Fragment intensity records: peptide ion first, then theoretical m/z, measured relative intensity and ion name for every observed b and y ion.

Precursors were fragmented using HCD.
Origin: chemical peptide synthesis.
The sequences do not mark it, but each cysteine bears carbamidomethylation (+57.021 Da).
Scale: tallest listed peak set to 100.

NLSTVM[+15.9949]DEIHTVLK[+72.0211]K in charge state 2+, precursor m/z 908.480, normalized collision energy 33
147.11; 48 "y1"
228.13; 100 "b2"
315.17; 28 "b3"
347.23; 62 "y2"
416.21; 8 "b4"
460.31; 25 "y3"
515.28; 8 "b5"
559.38; 14 "y4"
651.34; 14 "y10^2+"
660.43; 26 "y5"
751.40; 12 "y12^2+"
794.92; 24 "y13^2+"
797.49; 57 "y6"
910.57; 17 "y7"
1154.64; 25 "y9"
1301.68; 34 "y10"
1588.83; 15 "y13"

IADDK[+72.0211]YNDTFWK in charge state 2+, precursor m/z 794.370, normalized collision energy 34
147.11; 42 "y1"
185.13; 59 "b2"
300.16; 20 "b3"
333.19; 79 "y2"
415.18; 13 "b4"
480.26; 36 "y3"
581.31; 52 "y4"
587.28; 6 "y8^2+"
615.30; 9 "b5"
696.34; 28 "y5"
810.38; 73 "y6"
973.44; 100 "y7"
1007.43; 4 "b8"
1173.56; 32 "y8"
1288.58; 22 "y9"
1403.61; 56 "y10"
1474.65; 30 "y11"

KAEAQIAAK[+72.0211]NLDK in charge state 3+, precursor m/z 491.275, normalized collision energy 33
147.11; 40 "y1"
200.14; 8 "b2"
262.14; 23 "y2"
264.64; 10 "b5^2+"
329.18; 10 "b3"
375.22; 14 "y3"
380.71; 6 "y6^2+"
400.22; 23 "b4"
416.23; 2 "y7^2+"
489.27; 49 "y4"
528.28; 92 "b5"
641.36; 57 "b6"
672.36; 4 "y12^2+"
689.38; 45 "y5"
712.40; 9 "b7"
760.42; 100 "y6"
783.44; 4 "b8"
831.46; 71 "y7"
944.54; 8 "y8"
1097.59; 2 "b10"

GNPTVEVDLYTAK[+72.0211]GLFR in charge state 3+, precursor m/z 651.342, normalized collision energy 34
172.07; 16 "b2"
175.12; 33 "y1"
269.12; 3 "b3"
322.19; 25 "y2"
346.71; 12 "y5^2+"
370.17; 3 "b4"
432.75; 5 "y7^2+"
435.27; 11 "y3"
492.29; 100 "y4"
598.28; 5 "b6"
692.41; 66 "y5"
763.45; 72 "y6"
864.49; 99 "y7"
925.46; 4 "b9"
1027.56; 45 "y8"
1140.64; 8 "y9"
1255.67; 15 "y10"
1354.74; 4 "y11"
1483.78; 6 "y12"

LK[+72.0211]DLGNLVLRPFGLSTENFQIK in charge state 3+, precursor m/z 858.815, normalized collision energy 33
147.11; 32 "y1"
260.20; 29 "y2"
268.17; 4 "y4^2+"
314.21; 50 "b2"
388.26; 8 "y3"
429.23; 66 "b3"
649.37; 9 "y5"
768.91; 13 "y13^2+"
825.45; 13 "y14^2+"
874.99; 19 "y15^2+"
925.54; 4 "b8"
931.53; 11 "y16^2+"
966.49; 11 "y8"
988.55; 7 "y17^2+"
1017.06; 68 "y18^2+"
1073.60; 33 "y19^2+"
1131.12; 100 "y20^2+"
1136.59; 6 "y10"
1194.72; 6 "b10"
1231.18; 10 "y21^2+"
1380.72; 15 "y12"
1536.82; 6 "y13"